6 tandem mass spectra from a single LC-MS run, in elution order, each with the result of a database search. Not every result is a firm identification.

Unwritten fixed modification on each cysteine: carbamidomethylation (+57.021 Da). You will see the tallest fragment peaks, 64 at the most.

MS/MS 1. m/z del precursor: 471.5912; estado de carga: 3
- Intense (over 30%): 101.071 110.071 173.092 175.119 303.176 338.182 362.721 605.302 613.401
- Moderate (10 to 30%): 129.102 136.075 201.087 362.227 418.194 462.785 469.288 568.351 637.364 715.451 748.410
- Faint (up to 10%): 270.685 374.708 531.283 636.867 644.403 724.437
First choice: IRQAVADQLDQR (0.90)
Modified residues: none
Explained intensity: 23%
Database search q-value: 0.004
Protein: Lipoprotein (PP_0576, Q88QB8)
Location: 63-74
Organism: Pseudomonas putida
Precursor neutral mass: 1411.752 Da
Ion assignments:
101.07	imm Q
175.12	y1
303.18	y2
469.29	b4
531.28	y4
568.35	b5

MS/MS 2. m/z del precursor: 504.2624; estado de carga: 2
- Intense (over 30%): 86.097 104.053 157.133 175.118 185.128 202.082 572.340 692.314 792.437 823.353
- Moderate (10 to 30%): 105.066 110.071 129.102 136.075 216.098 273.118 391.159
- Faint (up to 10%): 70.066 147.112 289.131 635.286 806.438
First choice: SNAYPNITK (0.75); alternatively other (0.25)
Precursor neutral mass: 1006.510 Da
Ion assignments:
70.07	imm P
86.10	imm L/I
129.10	y1-H2O
136.08	imm Y
147.11	y1
202.08	b2
273.12	b3
572.34	y5
806.44	y7

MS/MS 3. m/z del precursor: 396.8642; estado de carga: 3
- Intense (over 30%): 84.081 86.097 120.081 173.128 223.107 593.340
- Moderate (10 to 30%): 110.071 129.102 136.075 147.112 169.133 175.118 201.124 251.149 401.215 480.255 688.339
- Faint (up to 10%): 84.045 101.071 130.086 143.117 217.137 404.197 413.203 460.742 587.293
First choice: SYLHTWPER (0.95)
Modified residues: none
Explained intensity: 49%
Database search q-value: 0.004
Protein: Release factor glutamine methyltransferase (prmC, Q88PW4)
Location: 36-44
Organism: Pseudomonas putida
Precursor neutral mass: 1187.571 Da
Ion assignments:
84.05	imm E-H2O
86.10	imm L/I
110.07	imm H
136.08	imm Y
175.12	y1
223.11	a2
251.15	internal-LH
401.22	y3
404.20	y6-H2O(2+)
413.20	y6(2+)
460.74	y7-H2O(2+)
587.29	y4
688.34	y5

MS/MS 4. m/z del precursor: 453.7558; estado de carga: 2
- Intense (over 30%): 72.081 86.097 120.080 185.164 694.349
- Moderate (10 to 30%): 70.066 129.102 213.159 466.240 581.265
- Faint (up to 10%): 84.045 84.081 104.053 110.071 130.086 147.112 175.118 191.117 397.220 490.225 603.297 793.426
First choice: LVIDGYAR (0.90)
Modified residues: none
Explained intensity: 78%
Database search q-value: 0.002
Protein: Lon protease (lon-I, Q88MX5)
Location: 566-573
Organism: Pseudomonas putida
Precursor neutral mass: 905.497 Da
Ion assignments:
72.08	imm V
86.10	imm L/I
175.12	y1
185.16	a2
213.16	b2
397.22	y7(2+)
466.24	y4
581.27	y5
694.35	y6
793.43	y7

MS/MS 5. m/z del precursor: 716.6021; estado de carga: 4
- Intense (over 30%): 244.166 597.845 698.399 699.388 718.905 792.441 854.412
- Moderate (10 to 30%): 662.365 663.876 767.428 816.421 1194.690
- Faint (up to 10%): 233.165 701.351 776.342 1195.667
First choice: IECHYFMNNAFLEPDQLIRDLPK (0.60); alternatively other (0.40)
Precursor neutral mass: 2862.379 Da
Ion assignments:
244.17	y2
597.85	y10(2+)
662.37	y11(2+)
718.91	y12(2+)
792.44	y13(2+)
1194.69	y10

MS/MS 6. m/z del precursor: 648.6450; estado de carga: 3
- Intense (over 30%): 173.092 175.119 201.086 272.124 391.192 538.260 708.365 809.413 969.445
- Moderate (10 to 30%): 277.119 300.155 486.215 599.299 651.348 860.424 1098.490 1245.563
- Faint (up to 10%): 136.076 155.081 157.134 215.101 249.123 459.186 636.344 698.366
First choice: none found
Precursor neutral mass: 1942.913 Da

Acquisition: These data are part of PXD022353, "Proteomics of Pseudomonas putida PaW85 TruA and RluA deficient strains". The sample material stems from Pseudomonas putida KT2440. The study asks how loss of the tRNA pseudouridine synthases TruA or RluA changes the proteome of Pseudomonas putida, in relation to an elevated mutation frequency. Wild-type, truA deletion and rluA deletion strains were grown in three independent cultures each to mid-log phase and compared by label-free whole-cell proteomics. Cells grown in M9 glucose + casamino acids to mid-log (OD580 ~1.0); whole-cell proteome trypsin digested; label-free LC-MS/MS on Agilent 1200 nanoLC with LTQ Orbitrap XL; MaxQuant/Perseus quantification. Recorded for this sample: strain: PaW85 (KT2440 isogenic); material: whole cells; genotype: truA deletion; medium: M9 glucose + casamino acids; time: mid-log phase. The peptides result from digestion with trypsin. The mass spectrometer was LTQ Orbitrap XL.